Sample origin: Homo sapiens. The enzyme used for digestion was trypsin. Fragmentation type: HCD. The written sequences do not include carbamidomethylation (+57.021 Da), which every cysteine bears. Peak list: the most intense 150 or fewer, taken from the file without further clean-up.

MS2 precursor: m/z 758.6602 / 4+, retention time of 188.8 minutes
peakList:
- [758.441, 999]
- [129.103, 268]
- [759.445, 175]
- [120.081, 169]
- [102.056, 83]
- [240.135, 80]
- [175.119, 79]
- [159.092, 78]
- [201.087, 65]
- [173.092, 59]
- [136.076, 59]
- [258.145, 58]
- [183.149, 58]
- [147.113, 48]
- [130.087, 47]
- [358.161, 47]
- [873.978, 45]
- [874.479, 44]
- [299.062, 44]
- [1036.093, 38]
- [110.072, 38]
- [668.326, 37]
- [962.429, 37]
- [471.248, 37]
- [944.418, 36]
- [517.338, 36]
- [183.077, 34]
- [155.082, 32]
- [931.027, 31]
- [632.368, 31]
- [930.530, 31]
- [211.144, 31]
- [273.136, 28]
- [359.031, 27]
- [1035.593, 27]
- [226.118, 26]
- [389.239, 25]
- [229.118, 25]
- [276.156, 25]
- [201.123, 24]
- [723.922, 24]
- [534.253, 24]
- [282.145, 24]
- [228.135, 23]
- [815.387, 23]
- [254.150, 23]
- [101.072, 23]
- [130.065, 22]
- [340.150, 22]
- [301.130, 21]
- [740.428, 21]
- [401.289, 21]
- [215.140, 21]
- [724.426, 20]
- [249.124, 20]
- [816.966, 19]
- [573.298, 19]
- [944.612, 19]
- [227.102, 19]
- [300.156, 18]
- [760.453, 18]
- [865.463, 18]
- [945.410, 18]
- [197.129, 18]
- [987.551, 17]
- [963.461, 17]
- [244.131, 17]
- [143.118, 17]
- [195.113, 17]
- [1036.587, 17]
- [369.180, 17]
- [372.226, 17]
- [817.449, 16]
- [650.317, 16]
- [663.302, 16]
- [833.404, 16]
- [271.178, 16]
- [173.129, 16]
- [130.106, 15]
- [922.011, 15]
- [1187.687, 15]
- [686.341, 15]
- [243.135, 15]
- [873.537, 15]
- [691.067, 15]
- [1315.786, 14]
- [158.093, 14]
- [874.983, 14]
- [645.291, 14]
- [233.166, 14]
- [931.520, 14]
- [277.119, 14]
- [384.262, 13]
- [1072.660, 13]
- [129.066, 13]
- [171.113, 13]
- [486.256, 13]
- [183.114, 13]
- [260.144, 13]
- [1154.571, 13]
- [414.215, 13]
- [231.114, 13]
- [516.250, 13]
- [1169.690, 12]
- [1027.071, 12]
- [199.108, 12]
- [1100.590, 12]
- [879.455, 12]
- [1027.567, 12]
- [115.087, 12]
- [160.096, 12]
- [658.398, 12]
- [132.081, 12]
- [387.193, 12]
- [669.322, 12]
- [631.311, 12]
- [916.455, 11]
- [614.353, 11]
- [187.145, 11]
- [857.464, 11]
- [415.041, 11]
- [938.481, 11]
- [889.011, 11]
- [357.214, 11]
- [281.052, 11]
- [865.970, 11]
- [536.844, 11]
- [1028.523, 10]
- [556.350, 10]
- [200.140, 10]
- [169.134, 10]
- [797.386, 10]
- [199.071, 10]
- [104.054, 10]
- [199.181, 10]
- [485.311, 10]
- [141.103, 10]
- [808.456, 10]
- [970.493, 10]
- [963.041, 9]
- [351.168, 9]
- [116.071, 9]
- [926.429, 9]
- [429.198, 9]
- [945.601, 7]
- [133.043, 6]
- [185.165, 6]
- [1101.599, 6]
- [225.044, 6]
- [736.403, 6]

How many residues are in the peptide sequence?
Number of residues: 25.

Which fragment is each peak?
147.113,y(1)
276.156,y(2)
389.239,y(3)
517.338,y(4)
632.368,y(5)
873.537,y(7)
1072.660,y(9)
536.844,y(9)^2
1187.687,y(10)
1315.786,y(11)
658.398,y(11)^2
723.922,y(12)^2
816.966,y(13)^2
873.978,y(14)^2
930.530,y(15)^2
1035.593,y(17)^2
201.087,b(2)
300.156,b(3)
429.198,b(4)
686.341,b(6)
833.404,b(7)
962.429,b(8)
129.103,y(1)-18
130.087,y(1)-17
258.145,y(2)-18
614.353,y(5)-18
372.226,y(6)-17^2
1169.690,y(10)-18
808.456,y(13)-17^2
865.463,y(14)-17^2
922.011,y(15)-17^2
1027.071,y(17)-17^2
183.077,b(2)-18
282.145,b(3)-18
668.326,b(6)-18
815.387,b(7)-18
944.418,b(8)-18
1154.571,b(10)-18
102.056,a(1)
173.092,a(2)
143.118,internal AV-28
171.113,internal AV
183.149,internal PL-28
199.108,internal EP-28
200.140,internal KA
201.123,internal VE-28
211.144,internal PL
215.140,internal IE-28
227.102,internal EP
228.135,internal LN
229.118,internal VE
243.135,internal IE
244.131,internal KD
249.124,internal EF-28
260.144,internal MK
273.136,internal NW-28
277.119,internal EF
301.130,internal NW
357.214,internal VEK
414.215,internal LNW
485.311,internal LKDK
486.256,internal VEKE
534.253,internal EKEF
104.054,immonium M
120.081,immonium F
159.092,immonium W
130.106,y(1)-18 M+1
160.096,immonium W M+1
724.426,y(12)^2 M+1
865.970,y(14)-17^2 M+1
874.479,y(14)^2 M+1
874.983,y(14)^2 M+2
931.027,y(15)^2 M+1
931.520,y(15)^2 M+2
1027.567,y(17)-17^2 M+1
1036.093,y(17)^2 M+1
1036.587,y(17)^2 M+2

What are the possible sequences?
- EAVEKEFEPLLNWMKDKALKDKIEK (confident, 99%)

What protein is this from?
Endoplasmin (HSP90B1, P14625), residues 609 to 633.

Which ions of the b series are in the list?
b2, b3, b4, b6, b7 and b8.

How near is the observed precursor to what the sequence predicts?
With a calculated m/z of 758.6598, the error comes to +0.6 ppm.